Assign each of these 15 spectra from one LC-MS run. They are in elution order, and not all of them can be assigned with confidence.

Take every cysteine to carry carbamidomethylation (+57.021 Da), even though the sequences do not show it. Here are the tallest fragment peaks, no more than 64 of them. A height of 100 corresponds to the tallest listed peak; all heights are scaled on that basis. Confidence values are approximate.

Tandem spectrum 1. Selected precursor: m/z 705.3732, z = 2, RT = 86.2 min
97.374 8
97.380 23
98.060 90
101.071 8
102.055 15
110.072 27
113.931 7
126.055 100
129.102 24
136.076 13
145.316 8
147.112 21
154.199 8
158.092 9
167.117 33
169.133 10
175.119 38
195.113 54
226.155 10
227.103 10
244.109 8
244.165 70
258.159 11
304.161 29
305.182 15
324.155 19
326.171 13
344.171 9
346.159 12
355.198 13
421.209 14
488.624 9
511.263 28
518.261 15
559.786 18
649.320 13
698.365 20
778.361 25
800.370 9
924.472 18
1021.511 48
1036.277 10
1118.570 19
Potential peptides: {"PPPPPPEPVEEPK": "99%"}
Peak annotations:
147.112  y1
244.165  y2
698.365  y6
924.472  y8
1021.511  y9
511.263  y9 2+
1118.570  y10
559.786  y10 2+
195.113  b2
129.102  y1-H2O
226.155  y2-H2O
355.198  y3-H2O
167.117  a2
324.155  internal PPE
326.171  internal EPV
421.209  internal PPPE
518.261  internal PPPPE
649.320  internal PPEPVE
102.055  immonium E

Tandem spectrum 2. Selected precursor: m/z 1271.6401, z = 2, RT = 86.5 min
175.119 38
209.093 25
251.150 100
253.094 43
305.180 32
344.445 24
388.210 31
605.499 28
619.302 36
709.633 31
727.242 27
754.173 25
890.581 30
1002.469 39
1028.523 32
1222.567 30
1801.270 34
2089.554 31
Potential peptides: {"LHHDLEEQIHTNTQLLAENSAK selected as M+1": "50%", "LHHDLEEQIHTN[Deamidated]TQLLAENSAK": "5%"}
Either deamidation, or the instrument picked a heavier isotope.
Peak annotations, taking the likeliest candidate:
305.180  y3
619.302  y6
251.150  b2
388.210  b3
1002.469  b8

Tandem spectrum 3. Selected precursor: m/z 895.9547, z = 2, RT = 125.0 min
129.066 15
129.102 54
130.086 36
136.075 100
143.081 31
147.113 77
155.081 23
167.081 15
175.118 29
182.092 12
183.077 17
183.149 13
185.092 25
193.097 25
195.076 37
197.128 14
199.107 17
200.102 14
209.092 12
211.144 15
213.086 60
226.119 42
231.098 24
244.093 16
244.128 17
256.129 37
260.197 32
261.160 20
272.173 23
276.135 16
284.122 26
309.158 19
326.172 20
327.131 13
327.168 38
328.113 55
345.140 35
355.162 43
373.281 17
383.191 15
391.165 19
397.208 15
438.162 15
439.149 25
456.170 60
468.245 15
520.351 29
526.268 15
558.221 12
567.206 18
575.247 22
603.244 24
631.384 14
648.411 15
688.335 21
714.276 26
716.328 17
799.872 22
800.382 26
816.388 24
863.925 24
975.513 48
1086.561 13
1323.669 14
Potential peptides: {"AATE[Dehydrated]LGYQPDDQFLLK": "80%", "AAT[Dehydrated]ELGYQPDDQFLLK": "5%"}
The site of the modification is ambiguous.
Peak annotations, taking the likeliest candidate:
147.113  y1
260.197  y2
373.281  y3
520.351  y4
648.411  y5
975.513  y8
1323.669  y11
143.081  b2
244.128  b3
355.162  b4
468.245  b5
688.335  b7
816.388  b8
129.102  y1-H2O
130.086  y1-NH3
631.384  y5-NH3
1086.561  y9-NH3
226.119  b3-H2O
327.168  a4
284.122  internal ATE[Dehydrated]
326.172  internal TE[Dehydrated]L
328.113  internal PDD
383.191  internal TE[Dehydrated]LG
397.208  internal ATE[Dehydrated]L
456.170  internal QPDD
603.244  internal PDDQF
716.328  internal PDDQFL
136.075  immonium Y

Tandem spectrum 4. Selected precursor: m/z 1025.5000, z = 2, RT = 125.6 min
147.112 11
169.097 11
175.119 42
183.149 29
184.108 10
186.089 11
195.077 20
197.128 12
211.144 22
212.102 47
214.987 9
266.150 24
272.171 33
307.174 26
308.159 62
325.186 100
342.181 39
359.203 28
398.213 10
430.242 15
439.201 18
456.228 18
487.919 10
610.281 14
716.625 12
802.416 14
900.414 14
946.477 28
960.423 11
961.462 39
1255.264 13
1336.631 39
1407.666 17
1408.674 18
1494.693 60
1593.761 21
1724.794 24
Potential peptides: {"NPIMVSAGGFESGPGFAAPSR selected as M+1": "99%"}
Peak annotations:
175.119  y1
359.203  y3
430.242  y4
802.416  y8
946.477  y10
1336.631  y14
1407.666  y15
1494.693  y16
1593.761  y17
1724.794  y18
212.102  b2
325.186  b3
456.228  b4
342.181  y3-NH3
195.077  b2-NH3
307.174  b3-H2O
308.159  b3-NH3
439.201  b4-NH3
184.108  a2
169.097  internal AP
183.149  internal PI-CO
186.089  internal AGG
211.144  internal PI
1408.674  y15 M+1

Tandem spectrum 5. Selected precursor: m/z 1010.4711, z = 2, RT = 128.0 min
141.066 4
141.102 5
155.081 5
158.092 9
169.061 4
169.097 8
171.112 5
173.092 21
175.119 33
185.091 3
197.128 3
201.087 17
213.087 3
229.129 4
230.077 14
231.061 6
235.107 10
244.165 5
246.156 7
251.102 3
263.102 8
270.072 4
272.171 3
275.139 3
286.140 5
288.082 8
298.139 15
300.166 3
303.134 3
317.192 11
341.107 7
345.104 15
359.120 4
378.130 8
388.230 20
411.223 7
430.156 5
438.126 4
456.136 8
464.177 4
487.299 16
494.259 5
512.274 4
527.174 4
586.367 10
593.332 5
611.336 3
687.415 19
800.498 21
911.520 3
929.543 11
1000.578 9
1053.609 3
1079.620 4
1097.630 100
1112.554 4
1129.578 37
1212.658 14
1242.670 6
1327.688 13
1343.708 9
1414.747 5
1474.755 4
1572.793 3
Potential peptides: {"AEGGDDFDDPAELTVVAAAR selected as M+1": "99%"}
Peak annotations:
175.119  y1
246.156  y2
317.192  y3
388.230  y4
487.299  y5
586.367  y6
687.415  y7
800.498  y8
929.543  y9
1000.578  y10
1097.630  y11
1212.658  y12
1327.688  y13
1474.755  y14
201.087  b2
430.156  b5
158.092  y1-NH3
229.129  y2-NH3
300.166  y3-NH3
1079.620  y11-H2O
527.174  b6-H2O
173.092  a2
141.102  internal PA-CO
169.097  internal PA
171.112  internal VA
185.091  internal DP-CO
213.087  internal DP
230.077  internal GGD
231.061  internal DD
235.107  internal DF-CO
263.102  internal DF
288.082  internal GDD
298.139  internal PAE
345.104  internal GGDD
359.120  internal EGGD
378.130  internal DDF
411.223  internal PAEL
512.274  internal PAELT
611.336  internal PAELTV

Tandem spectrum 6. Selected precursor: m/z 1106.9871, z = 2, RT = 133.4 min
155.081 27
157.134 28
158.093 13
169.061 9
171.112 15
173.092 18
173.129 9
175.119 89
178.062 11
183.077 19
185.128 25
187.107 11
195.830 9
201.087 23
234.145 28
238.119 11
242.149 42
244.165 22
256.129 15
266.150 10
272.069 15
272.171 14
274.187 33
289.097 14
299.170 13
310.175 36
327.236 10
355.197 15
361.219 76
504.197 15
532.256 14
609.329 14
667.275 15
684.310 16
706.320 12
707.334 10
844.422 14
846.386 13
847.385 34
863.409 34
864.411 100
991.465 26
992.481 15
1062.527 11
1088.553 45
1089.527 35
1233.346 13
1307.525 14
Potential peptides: {"ALGIQCYVFNCSDQMDYK selected as M+1": "50%"}
Peak annotations:
310.175  y2
684.310  y5
1307.525  y10
185.128  b2
242.149  b3
667.275  y5-NH3
157.134  a2

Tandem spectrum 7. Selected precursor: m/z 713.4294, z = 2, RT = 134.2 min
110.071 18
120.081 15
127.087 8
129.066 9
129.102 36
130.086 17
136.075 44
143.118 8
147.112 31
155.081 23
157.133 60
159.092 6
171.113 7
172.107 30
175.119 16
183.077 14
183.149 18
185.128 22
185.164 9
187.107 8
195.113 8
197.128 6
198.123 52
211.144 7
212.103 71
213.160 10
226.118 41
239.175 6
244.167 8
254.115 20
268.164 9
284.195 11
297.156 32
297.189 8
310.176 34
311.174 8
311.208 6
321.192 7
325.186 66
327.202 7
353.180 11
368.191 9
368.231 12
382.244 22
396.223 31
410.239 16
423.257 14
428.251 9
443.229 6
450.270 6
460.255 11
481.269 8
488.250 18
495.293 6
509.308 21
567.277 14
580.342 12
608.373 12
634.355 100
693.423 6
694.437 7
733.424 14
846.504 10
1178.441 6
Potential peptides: {"ALAT[Dehydrated]AAVIVPNLYK": "85%"}
Peak annotations:
147.112  y1
310.176  y2
423.257  y3
634.355  y5
733.424  y6
846.504  y7
185.128  b2
410.239  b5
481.269  b6
580.342  b7
693.423  b8
129.102  y1-H2O
130.086  y1-NH3
321.192  b4-H2O
157.133  a2
382.244  a5
226.118  internal AT[Dehydrated]A
268.164  internal LAT[Dehydrated]
284.195  internal AVI
297.156  internal AT[Dehydrated]AA
325.186  internal PNL
488.250  internal PNLY
136.075  immonium Y

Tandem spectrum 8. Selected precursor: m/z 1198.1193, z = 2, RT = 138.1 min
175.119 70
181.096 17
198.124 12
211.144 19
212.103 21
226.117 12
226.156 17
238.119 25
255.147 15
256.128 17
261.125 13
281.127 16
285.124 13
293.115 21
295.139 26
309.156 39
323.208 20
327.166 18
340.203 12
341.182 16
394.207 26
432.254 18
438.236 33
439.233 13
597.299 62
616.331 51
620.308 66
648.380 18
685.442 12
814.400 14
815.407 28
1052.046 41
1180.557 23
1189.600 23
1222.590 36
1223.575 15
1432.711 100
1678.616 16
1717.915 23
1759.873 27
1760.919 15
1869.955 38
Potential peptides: {"VGPGTIPPKDPLPWLNDGTTYR selected as M+1": "90%"}
Peak annotations:
175.119  y1
439.233  y3
597.299  y5
1222.590  y10
1432.711  y12
1869.955  y16
394.207  b5-H2O
226.156  a3
212.103  internal GPG
238.119  internal PGT-H2O
256.128  internal PGT
323.208  internal PPK
341.182  internal PKD
438.236  internal PPKD

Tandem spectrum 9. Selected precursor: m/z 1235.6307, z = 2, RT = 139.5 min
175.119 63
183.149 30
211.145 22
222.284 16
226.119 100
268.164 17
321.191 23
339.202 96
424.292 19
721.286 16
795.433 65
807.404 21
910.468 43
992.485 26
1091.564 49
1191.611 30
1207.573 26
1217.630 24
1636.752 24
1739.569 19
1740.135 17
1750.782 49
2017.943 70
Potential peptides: {"LPQLPGINGGGMQDVNAAAAAYNAR selected as M+1": "90%"}
Peak annotations:
175.119  y1
807.404  y8
992.485  y10
1091.564  y11
1636.752  y17
1750.782  y18
2017.943  y21
211.145  b2
339.202  b3
321.191  b3-H2O
183.149  a2
226.119  internal PQ
268.164  internal LPG

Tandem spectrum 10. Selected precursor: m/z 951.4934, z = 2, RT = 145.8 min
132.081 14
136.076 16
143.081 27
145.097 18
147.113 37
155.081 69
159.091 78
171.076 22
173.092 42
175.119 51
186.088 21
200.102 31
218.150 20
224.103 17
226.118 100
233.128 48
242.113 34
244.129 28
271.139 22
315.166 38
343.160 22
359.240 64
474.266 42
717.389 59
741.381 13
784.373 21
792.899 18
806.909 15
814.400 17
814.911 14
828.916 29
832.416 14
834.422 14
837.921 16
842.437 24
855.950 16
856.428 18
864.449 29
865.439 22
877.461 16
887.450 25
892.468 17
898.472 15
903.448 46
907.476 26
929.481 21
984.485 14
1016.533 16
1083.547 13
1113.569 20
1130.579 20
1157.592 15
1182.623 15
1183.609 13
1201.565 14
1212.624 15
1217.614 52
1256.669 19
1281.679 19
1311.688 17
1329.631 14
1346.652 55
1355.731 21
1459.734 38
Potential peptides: {"ATAAQLESNIADKDDALR": "99%"}
Peak annotations:
175.119  y1
359.240  y3
474.266  y4
717.389  y6
832.416  y7
903.448  y8
1016.533  y9
1130.579  y10
1217.614  y11
1346.652  y12
1459.734  y13
865.439  y16 2+
173.092  b2
244.129  b3
315.166  b4
814.400  y7-H2O
1329.631  y12-NH3
856.428  y16-H2O 2+
155.081  b2-H2O
226.118  b3-H2O
145.097  a2
143.081  internal AA
200.102  internal AQ
271.139  internal AAQ

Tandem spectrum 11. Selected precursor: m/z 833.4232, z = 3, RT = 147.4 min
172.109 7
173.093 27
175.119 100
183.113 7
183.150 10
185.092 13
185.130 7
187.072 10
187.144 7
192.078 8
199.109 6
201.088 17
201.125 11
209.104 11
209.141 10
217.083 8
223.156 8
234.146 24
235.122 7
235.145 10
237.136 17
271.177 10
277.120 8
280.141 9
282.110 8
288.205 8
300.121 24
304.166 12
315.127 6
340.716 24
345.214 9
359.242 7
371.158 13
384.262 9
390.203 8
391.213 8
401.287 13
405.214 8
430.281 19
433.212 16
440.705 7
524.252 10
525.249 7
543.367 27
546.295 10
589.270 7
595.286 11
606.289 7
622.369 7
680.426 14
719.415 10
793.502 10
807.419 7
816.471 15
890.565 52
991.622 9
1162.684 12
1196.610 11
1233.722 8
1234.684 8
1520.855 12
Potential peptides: {"AEGGPGMAAHVTDAAGNTPLHLAALR": "99%"}
Peak annotations:
175.119  y1
288.205  y2
359.242  y3
430.281  y4
543.367  y5
680.426  y6
340.716  y6 2+
793.502  y7
890.565  y8
991.622  y9
1162.684  y11
1233.722  y12
1520.855  y15
201.088  b2
315.127  b4
271.177  y2-NH3
173.093  a2
183.113  internal VT-H2O
185.130  internal LA
187.072  internal EG
199.109  internal TP
201.125  internal VT
209.104  internal AH
209.141  internal HV-CO
217.083  internal TD
237.136  internal HV
280.141  internal AAH

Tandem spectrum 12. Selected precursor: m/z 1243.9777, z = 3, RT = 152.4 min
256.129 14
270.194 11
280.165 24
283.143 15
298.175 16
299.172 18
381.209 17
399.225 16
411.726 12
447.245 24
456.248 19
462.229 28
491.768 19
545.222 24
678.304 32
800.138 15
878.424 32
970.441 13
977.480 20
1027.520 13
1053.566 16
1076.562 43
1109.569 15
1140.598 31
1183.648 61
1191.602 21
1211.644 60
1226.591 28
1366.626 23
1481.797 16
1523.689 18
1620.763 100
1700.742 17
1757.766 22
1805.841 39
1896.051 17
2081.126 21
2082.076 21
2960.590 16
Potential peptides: {"LRPESAVSAAASAPSLTSLLGQPASSSDVVSISEASER selected as M+2": "90%"}
Peak annotations:
462.229  y4
678.304  y6
878.424  y8
977.480  y9
1076.562  y10
1191.602  y11
1523.689  y15
1620.763  y16
1805.841  y18
270.194  b2
456.248  b9 2+
491.768  b10 2+
1053.566  b11
1140.598  b12
1211.644  b13
411.726  b8-H2O 2+
447.245  b9-H2O 2+
256.129  internal SAP
280.165  internal PSL-H2O
298.175  internal PSL
299.172  internal LGQ
399.225  internal PSLT
545.222  internal PASSSD

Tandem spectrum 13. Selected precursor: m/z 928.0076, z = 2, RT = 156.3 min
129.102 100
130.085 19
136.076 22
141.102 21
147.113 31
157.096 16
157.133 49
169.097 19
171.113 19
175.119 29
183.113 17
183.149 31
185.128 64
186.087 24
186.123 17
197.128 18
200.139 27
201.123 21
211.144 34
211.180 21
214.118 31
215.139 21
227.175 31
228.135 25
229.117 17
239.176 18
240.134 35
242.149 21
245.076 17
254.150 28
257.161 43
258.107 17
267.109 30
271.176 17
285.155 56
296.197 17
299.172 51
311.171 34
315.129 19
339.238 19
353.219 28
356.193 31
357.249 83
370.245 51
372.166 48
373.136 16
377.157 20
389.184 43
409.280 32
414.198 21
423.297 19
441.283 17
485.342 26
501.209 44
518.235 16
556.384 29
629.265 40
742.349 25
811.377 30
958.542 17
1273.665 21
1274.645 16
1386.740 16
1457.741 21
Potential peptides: {"LAGGVALDEAGVMDAKPLK": "99%"}
Peak annotations:
147.113  y1
357.249  y3
485.342  y4
556.384  y5
958.542  y9
1273.665  y12
1386.740  y13
1457.741  y14
185.128  b2
242.149  b3
299.172  b4
129.102  y1-H2O
130.085  y1-NH3
339.238  y3-H2O
157.133  a2
271.176  a4
186.087  internal AGG
214.118  internal GGV
228.135  internal GVA
258.107  internal EAG
285.155  internal AGGV
373.136  internal DEAG

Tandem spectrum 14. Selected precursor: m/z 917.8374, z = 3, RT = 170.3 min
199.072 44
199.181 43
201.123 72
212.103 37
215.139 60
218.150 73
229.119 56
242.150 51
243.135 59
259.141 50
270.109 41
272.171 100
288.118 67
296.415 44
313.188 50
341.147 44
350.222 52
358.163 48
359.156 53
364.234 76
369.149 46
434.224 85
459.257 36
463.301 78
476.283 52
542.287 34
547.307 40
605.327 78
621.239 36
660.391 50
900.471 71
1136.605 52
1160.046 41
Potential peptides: {"ILHVLSSSQGNILEDATAIQILSEAK selected as M+1": "85%"}
Peak annotations:
218.150  y2
434.224  y4
547.307  y5
660.391  y6
364.234  b3
463.301  b4
1136.605  b11
201.123  y2-NH3
199.181  a2
270.109  internal DAT-H2O
288.118  internal DAT
313.188  internal AIQ
358.163  internal LED
359.156  internal DATA

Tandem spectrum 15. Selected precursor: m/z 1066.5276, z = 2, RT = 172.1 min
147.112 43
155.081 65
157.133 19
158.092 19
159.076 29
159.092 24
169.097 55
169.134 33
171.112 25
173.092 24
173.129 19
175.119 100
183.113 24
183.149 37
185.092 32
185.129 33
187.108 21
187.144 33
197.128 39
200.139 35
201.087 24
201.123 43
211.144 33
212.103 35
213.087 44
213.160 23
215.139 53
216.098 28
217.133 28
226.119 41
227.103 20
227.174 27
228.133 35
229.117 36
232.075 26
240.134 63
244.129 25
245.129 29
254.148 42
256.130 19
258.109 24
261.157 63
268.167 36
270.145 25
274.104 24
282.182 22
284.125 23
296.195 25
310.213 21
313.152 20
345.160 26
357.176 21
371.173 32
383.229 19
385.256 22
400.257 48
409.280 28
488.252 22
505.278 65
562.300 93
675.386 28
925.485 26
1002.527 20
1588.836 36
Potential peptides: {"LTGDCALASAFVSYLGPFNK selected as M+1": "90%"}
Peak annotations:
147.112  y1
261.157  y2
505.278  y4
562.300  y5
675.386  y6
925.485  y8
215.139  b2
244.129  y2-NH3
488.252  y4-NH3
197.128  b2-H2O
254.148  b3-H2O
187.144  a2
268.167  internal LGP
274.104  internal TGD
345.160  internal CAL

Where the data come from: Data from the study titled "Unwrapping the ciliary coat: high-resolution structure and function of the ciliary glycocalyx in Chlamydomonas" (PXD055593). The analysed material came from Chlamydomonas reinhardtii. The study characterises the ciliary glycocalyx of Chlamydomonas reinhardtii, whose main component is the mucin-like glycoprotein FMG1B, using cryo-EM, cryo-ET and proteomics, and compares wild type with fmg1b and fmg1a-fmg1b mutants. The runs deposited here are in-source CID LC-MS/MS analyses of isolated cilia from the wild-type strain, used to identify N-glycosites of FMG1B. Isolated cilia lysed in Tris/SDS buffer with sonication, 60 µg protein digested with trypsin and desalted; nano-LC on a 50 cm C18 column, Q Exactive HF, in-source collision-induced dissociation MS/MS for N-glycopeptide identification. Sample details: strain: M32; genotype: wild type; material: isolated cilia. Digestion protease: trypsin. Spectra from Q Exactive HF, fragmentation method HCD.